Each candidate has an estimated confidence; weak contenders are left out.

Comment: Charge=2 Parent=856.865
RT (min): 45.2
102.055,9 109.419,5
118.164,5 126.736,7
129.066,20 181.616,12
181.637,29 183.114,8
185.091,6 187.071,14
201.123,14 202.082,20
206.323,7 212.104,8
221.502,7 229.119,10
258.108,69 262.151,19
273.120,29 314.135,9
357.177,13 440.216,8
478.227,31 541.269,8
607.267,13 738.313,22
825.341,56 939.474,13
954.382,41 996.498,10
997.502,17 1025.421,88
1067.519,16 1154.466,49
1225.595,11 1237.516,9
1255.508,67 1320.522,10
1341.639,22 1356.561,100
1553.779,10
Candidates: {"AGEVTTEAESMESESR": "99%"}
Calculated monoisotopic mass: 1711.7207 Da
Matched intensity: 71%
Backbone bonds with an ion: 12 of 15
From protein: (thale cress) hypothetical protein (At3g04470, A0A384KM82)
Organism: Arabidopsis thaliana
What each peak is:
* 102.06 = E immonium
* 129.07 = b2
* 183.11 = internal-VT-18
* 187.07 = internal-GE
* 201.12 = internal-VT
* 229.12 = internal-EV
* 258.11 = b3
* 262.15 = y2
* 357.18 = b4
* 440.22 = b5-18
* 478.23 = y4
* 607.27 = y5
* 738.31 = y6
* 825.34 = y7
* 954.38 = y8
* 1025.42 = y9
* 1154.47 = y10
* 1255.51 = y11
* 1356.56 = y12

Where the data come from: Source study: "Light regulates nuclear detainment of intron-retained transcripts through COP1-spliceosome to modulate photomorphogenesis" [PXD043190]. The material is from Arabidopsis thaliana. The sample: genotype: DCS1 overexpression (YFP tag); treatment: immunoprecipitation bait DCS1 (YFP tag). Proteins were digested with trypsin. Spectra were acquired by HCD fragmentation; the instrument was Orbitrap Fusion.